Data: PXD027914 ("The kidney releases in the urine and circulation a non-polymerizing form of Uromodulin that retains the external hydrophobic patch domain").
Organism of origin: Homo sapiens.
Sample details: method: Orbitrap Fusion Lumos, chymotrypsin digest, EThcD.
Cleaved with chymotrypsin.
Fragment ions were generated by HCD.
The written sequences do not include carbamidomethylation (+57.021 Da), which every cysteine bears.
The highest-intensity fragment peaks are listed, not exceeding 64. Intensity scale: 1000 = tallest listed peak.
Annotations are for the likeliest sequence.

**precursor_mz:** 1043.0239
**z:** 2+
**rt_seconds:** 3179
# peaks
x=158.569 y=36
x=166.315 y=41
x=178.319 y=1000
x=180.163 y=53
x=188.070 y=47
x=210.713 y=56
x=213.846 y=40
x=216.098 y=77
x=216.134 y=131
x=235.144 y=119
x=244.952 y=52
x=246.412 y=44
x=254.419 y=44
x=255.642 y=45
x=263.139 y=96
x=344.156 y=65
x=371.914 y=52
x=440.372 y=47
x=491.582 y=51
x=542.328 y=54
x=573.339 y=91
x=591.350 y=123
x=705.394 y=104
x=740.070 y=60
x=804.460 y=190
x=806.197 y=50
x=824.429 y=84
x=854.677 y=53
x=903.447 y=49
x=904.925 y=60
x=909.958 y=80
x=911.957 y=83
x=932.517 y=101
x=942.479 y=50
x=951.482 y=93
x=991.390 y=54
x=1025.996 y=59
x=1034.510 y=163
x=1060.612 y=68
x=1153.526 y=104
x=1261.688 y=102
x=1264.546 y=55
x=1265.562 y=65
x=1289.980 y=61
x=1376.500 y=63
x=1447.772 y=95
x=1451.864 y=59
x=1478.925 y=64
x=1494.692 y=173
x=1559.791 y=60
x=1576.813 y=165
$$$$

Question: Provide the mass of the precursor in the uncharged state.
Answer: The neutral mass is 2084.033 Da, from (m/z − 1.00728) × 2.

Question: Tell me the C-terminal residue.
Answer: Phenylalanine, symbol F.

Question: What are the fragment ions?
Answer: 216.10 -> internal NT; 216.13 -> internal SK; 235.14 -> a2+; 263.14 -> b2+; 344.16 -> internal AGNT; 573.34 -> b5-H2O+; 591.35 -> b5+; 705.39 -> b6+; 804.46 -> b7+; 824.43 -> b14++; 903.45 -> y16-NH3++; 909.96 -> b16++; 911.96 -> y16++; 932.52 -> b8+; 951.48 -> b17-H2O++; 1034.51 -> precursor-NH3++; 1060.61 -> b9+; 1153.53 -> y10+; 1261.69 -> b11+; 1264.55 -> y11-NH3+; 1447.77 -> b12+; 1494.69 -> y13+; 1559.79 -> b13-NH3+; 1576.81 -> b13+

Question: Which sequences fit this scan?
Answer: VYSKLNVQKSNWEAGNTF (confidence 0.99)

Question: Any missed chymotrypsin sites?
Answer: 3 found, after Y2, L5 and W12.